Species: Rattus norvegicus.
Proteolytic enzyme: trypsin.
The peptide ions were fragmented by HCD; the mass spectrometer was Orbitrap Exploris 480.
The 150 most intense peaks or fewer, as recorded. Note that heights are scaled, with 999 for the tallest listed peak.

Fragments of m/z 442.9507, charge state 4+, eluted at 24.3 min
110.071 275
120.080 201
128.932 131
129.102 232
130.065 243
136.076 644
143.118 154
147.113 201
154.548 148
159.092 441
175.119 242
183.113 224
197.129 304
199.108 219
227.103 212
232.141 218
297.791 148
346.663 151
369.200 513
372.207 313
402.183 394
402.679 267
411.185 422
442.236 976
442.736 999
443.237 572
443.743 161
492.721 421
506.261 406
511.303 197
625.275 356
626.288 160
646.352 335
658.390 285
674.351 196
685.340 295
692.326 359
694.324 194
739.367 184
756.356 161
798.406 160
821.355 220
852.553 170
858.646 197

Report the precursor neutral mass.
Applying (m/z − 1.00728) × 4 yields 1767.774 Da.

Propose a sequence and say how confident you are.
QIDQNWYEGEHHGR (0.99)

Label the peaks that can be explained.
175.119 -> y1, 232.141 -> y2, 369.200 -> y3, 506.261 -> y4, 692.326 -> y6, 346.663 -> y6^2, 821.355 -> y7, 411.185 -> y7^2, 492.721 -> y8^2, 402.183 -> y7-18^2, 402.679 -> y7-17^2, 110.071 -> H immonium, 136.076 -> Y immonium, 159.092 -> W immonium

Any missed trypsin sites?
There are none.

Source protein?
RCG57450 (rCG_57450, A6JH59), residues 475 to 488; the same sequence is also encoded elsewhere (other genes: 1).

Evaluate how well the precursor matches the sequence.
The theoretical value, m/z 442.9501, yields a relative error of +1.3 ppm.

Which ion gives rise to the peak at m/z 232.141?
The peak at m/z 232.141 is the ion y2, which here means the last 2 residues (GR), charge 1+.